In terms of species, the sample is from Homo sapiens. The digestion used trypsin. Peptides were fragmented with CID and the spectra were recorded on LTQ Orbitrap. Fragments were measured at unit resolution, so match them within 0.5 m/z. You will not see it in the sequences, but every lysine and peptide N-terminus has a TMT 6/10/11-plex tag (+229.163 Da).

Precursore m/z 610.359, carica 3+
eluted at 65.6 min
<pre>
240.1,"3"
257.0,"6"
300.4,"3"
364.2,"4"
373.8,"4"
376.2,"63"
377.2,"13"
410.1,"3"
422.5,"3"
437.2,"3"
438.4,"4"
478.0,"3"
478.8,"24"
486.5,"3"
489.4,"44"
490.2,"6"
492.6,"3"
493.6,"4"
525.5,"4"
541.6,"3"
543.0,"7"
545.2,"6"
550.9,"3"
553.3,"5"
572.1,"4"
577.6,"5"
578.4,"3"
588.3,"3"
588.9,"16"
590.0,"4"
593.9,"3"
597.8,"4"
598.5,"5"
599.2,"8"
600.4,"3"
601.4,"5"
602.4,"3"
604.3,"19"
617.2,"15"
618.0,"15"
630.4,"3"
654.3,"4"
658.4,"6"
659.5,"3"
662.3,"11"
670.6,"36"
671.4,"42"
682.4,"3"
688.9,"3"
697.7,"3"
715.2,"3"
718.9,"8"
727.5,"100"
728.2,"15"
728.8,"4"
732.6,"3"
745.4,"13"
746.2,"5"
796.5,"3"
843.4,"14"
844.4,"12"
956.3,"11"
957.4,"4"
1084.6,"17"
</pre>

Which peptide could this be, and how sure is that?
WELGQLQQQLK - near certain, 99%

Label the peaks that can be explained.
376.2 (y1), 489.4 (y2), 617.2 (y3), 745.4 (y4), 437.2 (y5^2), 545.2 (b2), 658.4 (b3), 715.2 (b4), 843.4 (b5), 956.3 (b6), 478.8 (b6^2), 1084.6 (b7), 670.6 (b9^2), 727.5 (b10^2), 630.4 (a3), 662.3 (b9-H2O^2 or b9-NH3^2), 718.9 (b10-H2O^2 or b10-NH3^2), 604.3 (prec-H2O^3), 377.2 (y1 isotope), 490.2 (y2 isotope), 659.5 (b3 isotope), 746.2 (y4 isotope), 957.4 (b6 isotope)

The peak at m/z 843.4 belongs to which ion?
m/z 843.4 is b5: the first 5 residues (WELGQ), charge 1+.

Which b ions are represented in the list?
b2, b3, b4, b5, b6, b7, b9 and b10.